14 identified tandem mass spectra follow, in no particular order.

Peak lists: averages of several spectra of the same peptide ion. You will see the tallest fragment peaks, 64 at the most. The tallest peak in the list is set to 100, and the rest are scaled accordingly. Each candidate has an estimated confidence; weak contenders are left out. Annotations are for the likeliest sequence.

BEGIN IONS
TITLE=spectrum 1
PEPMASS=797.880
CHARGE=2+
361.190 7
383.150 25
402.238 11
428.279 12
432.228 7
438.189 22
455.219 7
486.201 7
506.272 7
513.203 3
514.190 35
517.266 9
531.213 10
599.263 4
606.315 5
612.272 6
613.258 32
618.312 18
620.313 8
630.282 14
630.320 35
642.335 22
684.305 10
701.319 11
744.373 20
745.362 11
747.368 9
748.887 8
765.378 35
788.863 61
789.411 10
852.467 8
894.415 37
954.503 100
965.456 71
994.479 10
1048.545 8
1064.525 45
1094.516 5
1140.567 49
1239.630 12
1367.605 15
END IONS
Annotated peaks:
  965.456 y8
  788.863 p-18(2+)
  1064.525 y9
  894.415 y7
  765.378 y6
  514.190 b5-17
  613.258 b6-17
  383.150 b4-17
  618.312 y5
  1367.605 y12
  630.282 b6
  701.319 b7
  402.238 y3
  531.213 b5
  684.305 y12(2+)
  747.368 y6-18
  517.266 y4
  612.272 b6-18
  513.203 b5-18
Top candidate: QVDGMVAEFTDINR
Match confidence: almost certain, 99%
Competing matches: none
Elemental formula: C67H107N19O24S

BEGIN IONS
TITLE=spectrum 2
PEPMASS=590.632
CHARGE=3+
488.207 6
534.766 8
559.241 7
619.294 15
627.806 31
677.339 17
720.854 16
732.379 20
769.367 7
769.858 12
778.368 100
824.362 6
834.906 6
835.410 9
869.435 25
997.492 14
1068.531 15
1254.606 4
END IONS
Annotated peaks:
  778.368 y13(2+)
  627.806 y10(2+)
  869.435 y7
  732.379 y6
  677.339 y11(2+)
  720.854 y12(2+)
  619.294 y5
  1068.531 y9
  997.492 y8
  769.858 y13-17(2+)
  835.410 y14(2+) 13C
  534.766 y9(2+)
  769.367 y13-18(2+)
  834.906 y14(2+)
  488.207 internal N(deam)SVW
  1254.606 y10
Top candidate: TLN(deam)SVWAQHLSEEVR
Match confidence: almost certain, 99%
Competing matches: none
Elemental formula: C77H120N22O26

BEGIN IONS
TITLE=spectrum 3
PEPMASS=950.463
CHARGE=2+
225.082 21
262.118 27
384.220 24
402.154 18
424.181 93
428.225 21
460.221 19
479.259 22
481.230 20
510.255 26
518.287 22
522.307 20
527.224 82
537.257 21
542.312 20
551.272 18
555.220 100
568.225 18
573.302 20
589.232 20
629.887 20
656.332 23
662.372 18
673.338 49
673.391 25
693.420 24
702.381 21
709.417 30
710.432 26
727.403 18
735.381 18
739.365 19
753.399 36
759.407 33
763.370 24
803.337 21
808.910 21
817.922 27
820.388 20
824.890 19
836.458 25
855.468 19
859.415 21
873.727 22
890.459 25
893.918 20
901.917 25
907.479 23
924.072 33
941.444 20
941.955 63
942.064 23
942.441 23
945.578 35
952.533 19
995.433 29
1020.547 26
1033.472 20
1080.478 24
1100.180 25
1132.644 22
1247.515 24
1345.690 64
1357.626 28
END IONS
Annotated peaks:
  555.220 b4
  424.181 b3
  527.224 a4
  1345.690 y12
  941.955 p-17(2+)
  673.338 y12(2+)
  759.407 y7
  901.917 y15(2+)
  942.441 p-17(2+) 13C
  702.381 y6
  820.388 y14(2+)
  941.444 p-18(2+)
Top candidate: PYYMPDNLFGDLIDVK
Match confidence: highly likely, 90%
Competing matches: none
Elemental formula: C89H130N18O26S

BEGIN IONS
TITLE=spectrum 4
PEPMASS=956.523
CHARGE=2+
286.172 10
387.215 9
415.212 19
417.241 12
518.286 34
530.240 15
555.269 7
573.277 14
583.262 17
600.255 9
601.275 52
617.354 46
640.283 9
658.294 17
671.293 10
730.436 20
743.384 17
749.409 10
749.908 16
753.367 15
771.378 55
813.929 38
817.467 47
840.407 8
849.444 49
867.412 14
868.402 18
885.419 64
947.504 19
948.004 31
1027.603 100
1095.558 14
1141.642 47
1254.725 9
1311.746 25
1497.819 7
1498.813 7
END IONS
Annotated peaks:
  1027.603 y9
  885.419 b9
  771.378 b8
  601.275 b6
  849.444 y16(2+)
  1141.642 y10
  817.467 y7
  617.354 y5
  813.929 y15(2+)
  518.286 y4
  948.004 p-17(2+)
  1311.746 y12
  730.436 y6
  415.212 b4
  947.504 p-18(2+)
  743.384 a8
  583.262 b6-18
  658.294 b7
  749.908 y14(2+) 13C
  753.367 b8-18
  530.240 b5
  867.412 b9-18
  1095.558 b11
  573.277 a6
  417.241 y3
  749.409 y14(2+)
  286.172 b3
  1254.725 y11
  640.283 b7-18
  387.215 a4
  1498.813 y14 13C
  1497.819 y14
Top candidate: TLAEN(deam)AGLNPISIVTELR
Match confidence: almost certain, 99%
Competing matches: none
Elemental formula: C83H142N22O29

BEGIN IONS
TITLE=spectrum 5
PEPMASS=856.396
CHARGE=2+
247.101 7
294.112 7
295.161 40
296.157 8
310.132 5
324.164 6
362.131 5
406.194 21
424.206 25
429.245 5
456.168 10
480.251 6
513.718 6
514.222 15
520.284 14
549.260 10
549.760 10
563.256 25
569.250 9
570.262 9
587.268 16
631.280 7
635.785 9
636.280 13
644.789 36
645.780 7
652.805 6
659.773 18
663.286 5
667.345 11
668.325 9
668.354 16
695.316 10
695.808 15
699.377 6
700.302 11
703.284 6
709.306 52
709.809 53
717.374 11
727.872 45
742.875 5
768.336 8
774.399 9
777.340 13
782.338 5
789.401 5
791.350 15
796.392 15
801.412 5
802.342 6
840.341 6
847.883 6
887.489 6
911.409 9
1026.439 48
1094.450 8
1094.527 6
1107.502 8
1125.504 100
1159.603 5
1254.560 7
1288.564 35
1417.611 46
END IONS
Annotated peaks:
  1125.504 b10
  709.809 b12(2+) 13C
  709.306 b12(2+)
  1026.439 b9
  1417.611 b12
  295.161 y2
  644.789 b11(2+)
  1288.564 b11
  563.256 b10(2+)
  424.206 y3
  406.194 y3-18
  587.268 y4
  796.392 b7
  520.284 b5
  636.280 b11-18(2+) 13C
  700.302 b12-18(2+)
  667.345 b6
  456.168 internal YEY
  569.250 y4-18
  668.325 y5-18
  911.409 b8
  635.785 b11-18(2+)
  1107.502 b10-18
  847.883 p-17(2+)
  513.718 b9(2+)
  703.284 internal PVFEDD
  324.164 b3
Top candidate: SVHPVFEDDVYEYL
Match confidence: almost certain, 99%
Competing matches: none
Elemental formula: C80H110N16O26

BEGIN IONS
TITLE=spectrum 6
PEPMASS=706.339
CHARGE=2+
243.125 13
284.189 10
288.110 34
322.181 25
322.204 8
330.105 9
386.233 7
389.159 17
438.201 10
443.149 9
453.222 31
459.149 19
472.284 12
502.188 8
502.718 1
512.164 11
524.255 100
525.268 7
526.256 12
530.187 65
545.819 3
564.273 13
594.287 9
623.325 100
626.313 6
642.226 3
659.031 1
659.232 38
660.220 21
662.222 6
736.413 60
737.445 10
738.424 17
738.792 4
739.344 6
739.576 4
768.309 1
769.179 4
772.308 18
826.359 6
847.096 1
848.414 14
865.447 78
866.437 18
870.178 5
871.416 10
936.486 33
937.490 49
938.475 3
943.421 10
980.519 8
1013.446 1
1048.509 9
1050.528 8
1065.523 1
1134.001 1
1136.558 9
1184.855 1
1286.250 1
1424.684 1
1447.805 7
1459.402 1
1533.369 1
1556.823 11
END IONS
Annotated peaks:
  524.255 y4
  623.325 y5
  865.447 y7
  530.187 b5-17
  736.413 y6
  659.232 b6-17
  288.110 internal SEA
  936.486 y8
  453.222 y3
  322.181 y2
  459.149 b4-17
  772.308 b7-17
  866.437 y7 13C
  848.414 y7-17
  284.189 internal LVA
  1048.509 y9-17
  330.105 b3-17
  1065.523 y9
Top candidate: QMSEAELVAMFR
Match confidence: almost certain, 99%
Competing matches: none
Elemental formula: C60H98N16O19S2

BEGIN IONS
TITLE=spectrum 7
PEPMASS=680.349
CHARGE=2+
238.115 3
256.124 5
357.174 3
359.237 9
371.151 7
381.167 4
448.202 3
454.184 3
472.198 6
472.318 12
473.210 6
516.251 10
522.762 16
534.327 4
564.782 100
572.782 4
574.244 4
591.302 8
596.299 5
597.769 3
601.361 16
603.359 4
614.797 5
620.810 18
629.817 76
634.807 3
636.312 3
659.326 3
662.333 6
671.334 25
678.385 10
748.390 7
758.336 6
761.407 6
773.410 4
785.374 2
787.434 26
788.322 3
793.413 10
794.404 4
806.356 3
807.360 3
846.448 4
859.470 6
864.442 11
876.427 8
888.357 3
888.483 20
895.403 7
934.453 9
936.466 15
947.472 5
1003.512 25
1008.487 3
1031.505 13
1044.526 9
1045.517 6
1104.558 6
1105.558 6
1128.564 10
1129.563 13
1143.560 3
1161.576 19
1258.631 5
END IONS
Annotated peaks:
  629.817 y11(2+)
  787.434 y6
  671.334 p-18(2+)
  1003.512 y8
  888.483 y7
  1161.576 y10
  620.810 y11-18(2+)
  601.361 y5
  472.318 y4
  359.237 y3
  371.151 internal PGTD
  1105.558 y9 13C
  1104.558 y9
  472.198 b5
  1258.631 y11
  256.124 b3
  572.782 y10-17(2+)
  454.184 b5-18
  1143.560 y10-18
  357.174 b4
  238.115 b3-18
  888.357 b8
Top candidate: TPGTDTWELALR
Match confidence: almost certain, 99%
Competing matches: none
Elemental formula: C60H94N16O20

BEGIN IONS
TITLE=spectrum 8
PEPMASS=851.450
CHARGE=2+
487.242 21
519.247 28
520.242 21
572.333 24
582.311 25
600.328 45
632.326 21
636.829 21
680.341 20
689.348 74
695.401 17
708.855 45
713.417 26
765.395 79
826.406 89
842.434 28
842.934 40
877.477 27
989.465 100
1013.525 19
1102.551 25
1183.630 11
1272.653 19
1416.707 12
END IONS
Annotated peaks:
  989.465 y9
  826.406 y8
  765.395 y15(2+)
  689.348 y7
  708.855 y14(2+)
  600.328 b7
  842.934 p-18(2+) 13C
  842.434 p-18(2+)
  519.247 y5
  713.417 b8
  1102.551 y10
  582.311 b7-18
  572.333 a7
  632.326 y6
  487.242 b6
  636.829 y12(2+)
  680.341 y13(2+)
  1272.653 y12
  1013.525 b10
  695.401 b8-18
  1416.707 y14
  1183.630 b12
Top candidate: TAIGSGLIYHGISEGAR
Match confidence: almost certain, 99%
Competing matches: none
Elemental formula: C74H120N22O24

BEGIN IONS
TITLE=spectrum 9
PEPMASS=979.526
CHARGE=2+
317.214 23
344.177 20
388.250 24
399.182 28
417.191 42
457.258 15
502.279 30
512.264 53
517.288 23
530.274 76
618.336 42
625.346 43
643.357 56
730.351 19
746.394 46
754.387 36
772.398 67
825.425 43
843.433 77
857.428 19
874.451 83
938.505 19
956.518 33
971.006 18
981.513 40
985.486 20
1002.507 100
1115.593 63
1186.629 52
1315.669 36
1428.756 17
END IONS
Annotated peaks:
  1002.507 y9
  874.451 y8
  843.433 b8
  530.274 b5
  772.398 b7
  1115.593 y10
  643.357 b6
  512.264 b5-18
  1186.629 y11
  746.394 y7
  625.346 b6-18
  825.425 b8-18
  618.336 y6
  417.191 b4
  754.387 b7-18
  1315.669 y12
  956.518 b9
  502.279 a5
  399.182 b4-18
  388.250 y4
  317.214 y3
  517.288 y5
  985.486 y9-17
  344.177 internal TEL
  938.505 b9-18
  857.428 y8-17
  971.006 p-17(2+)
  1428.756 y13
  457.258 internal TELL
Top candidate: SVTELLEALQQQTEAVAK
Match confidence: almost certain, 99%
Competing matches: none
Elemental formula: C84H144N22O31

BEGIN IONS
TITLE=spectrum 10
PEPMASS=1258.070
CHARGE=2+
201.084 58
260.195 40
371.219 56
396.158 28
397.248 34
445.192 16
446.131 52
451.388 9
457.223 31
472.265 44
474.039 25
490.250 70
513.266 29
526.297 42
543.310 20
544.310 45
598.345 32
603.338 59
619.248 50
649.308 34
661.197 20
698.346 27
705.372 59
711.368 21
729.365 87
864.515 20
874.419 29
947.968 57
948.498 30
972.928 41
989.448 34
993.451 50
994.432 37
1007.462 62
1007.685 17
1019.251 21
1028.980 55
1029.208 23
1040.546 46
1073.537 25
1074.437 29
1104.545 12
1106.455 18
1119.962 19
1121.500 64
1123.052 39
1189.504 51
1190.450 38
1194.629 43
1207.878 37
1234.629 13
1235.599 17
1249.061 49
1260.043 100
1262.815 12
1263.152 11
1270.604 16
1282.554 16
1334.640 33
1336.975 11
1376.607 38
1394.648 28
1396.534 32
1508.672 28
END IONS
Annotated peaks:
  729.365 b8
  490.250 y4
  1121.500 b11
  1007.462 b10
  603.338 y5
  371.219 b4
  993.451 y8
  1249.061 p-18(2+)
  472.265 b5
  260.195 y2
  1376.607 b13-18
  989.448 b10-18
  457.223 internal LDDI
  874.419 b9-18
  1508.672 y12
  1394.648 b13
  711.368 b8-18
  543.310 b6
  445.192 internal TLDD
  1234.629 b12
Top candidate: SGLLTAADYN(deam)NLC(cam)QC(cam)ETLDDIK
Match confidence: highly likely, 95%
Competing matches: none
Elemental formula: C104H167N27O41S2

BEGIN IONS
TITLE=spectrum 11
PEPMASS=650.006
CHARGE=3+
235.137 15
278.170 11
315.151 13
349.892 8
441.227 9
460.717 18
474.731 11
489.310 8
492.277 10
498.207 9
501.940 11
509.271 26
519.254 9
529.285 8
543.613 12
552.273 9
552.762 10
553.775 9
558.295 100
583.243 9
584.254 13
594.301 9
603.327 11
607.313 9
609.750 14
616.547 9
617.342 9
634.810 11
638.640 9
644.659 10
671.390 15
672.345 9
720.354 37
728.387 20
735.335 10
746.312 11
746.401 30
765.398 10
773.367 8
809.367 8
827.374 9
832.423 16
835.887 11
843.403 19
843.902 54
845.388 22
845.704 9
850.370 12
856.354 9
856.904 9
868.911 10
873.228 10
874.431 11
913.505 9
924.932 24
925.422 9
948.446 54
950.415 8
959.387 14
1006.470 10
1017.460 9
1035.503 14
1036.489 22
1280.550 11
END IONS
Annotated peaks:
  948.446 y8
  720.354 y13(2+)
  746.401 y6
  509.271 b5
  728.387 y6-18
  843.403 y7-18
  1035.503 y9
  474.731 y8(2+)
  492.277 internal PPPLS
  617.342 y5
  913.505 b9
  1017.460 y9-18
Top candidate: SPVPQPPPLSSDEETVLR
Match confidence: highly likely, 90%
Competing matches: none
Elemental formula: C85H138N22O30

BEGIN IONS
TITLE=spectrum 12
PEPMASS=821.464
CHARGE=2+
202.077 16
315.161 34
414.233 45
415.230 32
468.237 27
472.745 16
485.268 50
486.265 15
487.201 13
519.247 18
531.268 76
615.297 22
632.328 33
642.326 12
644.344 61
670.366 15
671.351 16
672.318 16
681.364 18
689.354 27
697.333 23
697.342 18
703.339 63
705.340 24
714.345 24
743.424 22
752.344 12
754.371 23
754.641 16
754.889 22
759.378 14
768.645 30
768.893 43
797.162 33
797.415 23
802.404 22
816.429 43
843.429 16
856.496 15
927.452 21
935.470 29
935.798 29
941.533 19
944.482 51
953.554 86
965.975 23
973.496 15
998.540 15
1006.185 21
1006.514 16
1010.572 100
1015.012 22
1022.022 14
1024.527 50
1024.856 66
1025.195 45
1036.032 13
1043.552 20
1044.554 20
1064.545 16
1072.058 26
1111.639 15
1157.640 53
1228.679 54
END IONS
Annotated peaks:
  1010.572 y10
  953.554 y9
  531.268 y5
  644.344 y6
  1228.679 y12
  1157.640 y11
  485.268 b5
  414.233 b4
  315.161 b3
  632.328 b6
  415.230 internal FGPL
  468.237 b5-17
  689.354 b7
  615.297 b6-17
  743.424 y7
  202.077 b2
  672.318 b7-17
  671.351 b7-18
  486.265 b5 13C
  998.540 b10
  856.496 y8
  1111.639 b11
Top candidate: SNIVAFGPLVLPASEK
Match confidence: almost certain, 99%
Competing matches: none
Elemental formula: C76H124N18O22

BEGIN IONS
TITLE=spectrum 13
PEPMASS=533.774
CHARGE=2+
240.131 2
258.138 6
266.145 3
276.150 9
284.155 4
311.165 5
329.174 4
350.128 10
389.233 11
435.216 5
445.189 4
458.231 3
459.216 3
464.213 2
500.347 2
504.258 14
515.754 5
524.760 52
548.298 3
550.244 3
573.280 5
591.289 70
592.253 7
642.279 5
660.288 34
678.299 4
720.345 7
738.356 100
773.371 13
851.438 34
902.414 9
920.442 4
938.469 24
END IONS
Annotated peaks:
  738.356 y6
  591.289 y5
  524.760 p-18(2+)
  851.438 y7
  660.288 b6-18
  938.469 y8
  504.258 y4
  773.371 b7-18
  389.233 y3
  350.128 internal FSD
  276.150 y2
  902.414 b8-18
  720.345 y6-18
  258.138 y2-18
  435.216 internal SIFS
  311.165 b3-18
  573.280 y5-18
  329.174 b3
  678.299 b6
  445.189 internal SDIE
  459.216 b4-17
  458.231 b4-18
Top candidate: QSIFSDIEK
Match confidence: almost certain, 99%
Competing matches: none
Elemental formula: C47H75N11O17

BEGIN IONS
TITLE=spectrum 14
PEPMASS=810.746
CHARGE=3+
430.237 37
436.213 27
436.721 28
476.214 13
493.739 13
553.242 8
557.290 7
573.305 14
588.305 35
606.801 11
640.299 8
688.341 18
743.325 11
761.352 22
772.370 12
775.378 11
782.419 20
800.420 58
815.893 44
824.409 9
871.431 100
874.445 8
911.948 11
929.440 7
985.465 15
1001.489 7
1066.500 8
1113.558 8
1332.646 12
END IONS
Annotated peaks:
  871.431 y8
  800.420 b7
  815.893 y16(2+)
  430.237 y4
  588.305 y6
  436.721 y8(2+) 13C
  436.213 y8(2+)
  782.419 b7-18
  985.465 y9
  573.305 b5
  476.214 internal PSFSG
  1332.646 b13
  606.801 y12(2+)
  1113.558 b10-18
  929.440 y18(2+)
Top candidate: SIVC(cam)LNLPSFSGGLNPWGTPGTR
Match confidence: highly likely, 90%
Competing matches: none
Elemental formula: C108H168N30O32S

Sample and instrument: The sample is from Zea mays. The experiment used CID for fragmentation.